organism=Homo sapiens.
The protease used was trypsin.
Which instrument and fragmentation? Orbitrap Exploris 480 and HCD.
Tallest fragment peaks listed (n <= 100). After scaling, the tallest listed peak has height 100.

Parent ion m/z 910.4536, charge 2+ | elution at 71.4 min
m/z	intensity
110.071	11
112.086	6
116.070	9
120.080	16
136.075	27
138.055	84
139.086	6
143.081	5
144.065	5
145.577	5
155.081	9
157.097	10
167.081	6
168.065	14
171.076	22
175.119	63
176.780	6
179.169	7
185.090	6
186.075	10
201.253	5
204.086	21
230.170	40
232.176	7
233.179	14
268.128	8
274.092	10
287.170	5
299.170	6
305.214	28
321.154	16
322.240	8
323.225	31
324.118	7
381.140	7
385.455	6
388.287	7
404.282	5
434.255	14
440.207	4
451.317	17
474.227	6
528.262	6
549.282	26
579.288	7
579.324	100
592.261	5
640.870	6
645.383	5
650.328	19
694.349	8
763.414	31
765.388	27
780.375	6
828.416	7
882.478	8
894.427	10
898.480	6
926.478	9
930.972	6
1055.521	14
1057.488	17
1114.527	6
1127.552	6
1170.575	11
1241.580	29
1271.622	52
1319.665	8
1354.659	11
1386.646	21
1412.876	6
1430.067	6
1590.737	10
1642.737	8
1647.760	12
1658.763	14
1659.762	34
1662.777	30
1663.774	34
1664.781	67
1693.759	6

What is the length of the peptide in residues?
Residue count: 12.

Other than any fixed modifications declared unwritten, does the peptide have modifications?
Yes. To be listed: a TMTpro tag on the N-terminus.

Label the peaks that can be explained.
175.119 y1 +R | 579.324 y4 +LQY | 694.349 y5 +D | 765.388 y6 +A | 894.427 y7 +E | 1057.488 y8 +Y | 1170.575 y9 +I | 1271.622 y10 +T | 1386.646 y11 +D | 434.255 b1 +[+304.2071]-E | 549.282 b2 +D | 650.328 b3 +T | 763.414 b4 +I | 926.478 b5 +Y | 1055.521 b6 +E | 1241.580 b8 +AD | 1354.659 b9 +L | 321.154 y2-NH3 | 898.480 a5 | 112.086 imm R-NH3 | 136.075 imm Y | 305.214 intact tag

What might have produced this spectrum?
[+304.2071]-EDTIYEADLQYR
Posterior probability: 99%
Next best: nothing close

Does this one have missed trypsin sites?
None.

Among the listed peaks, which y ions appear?
y1, y4, y5, y6, y7, y8, y9, y10 and y11.

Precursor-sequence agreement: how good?
The computed m/z is 910.4553; the error is therefore -1.9 ppm.

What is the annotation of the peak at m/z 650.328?
m/z 650.328, ion b3, the first 3 residues (EDT), charge 1+.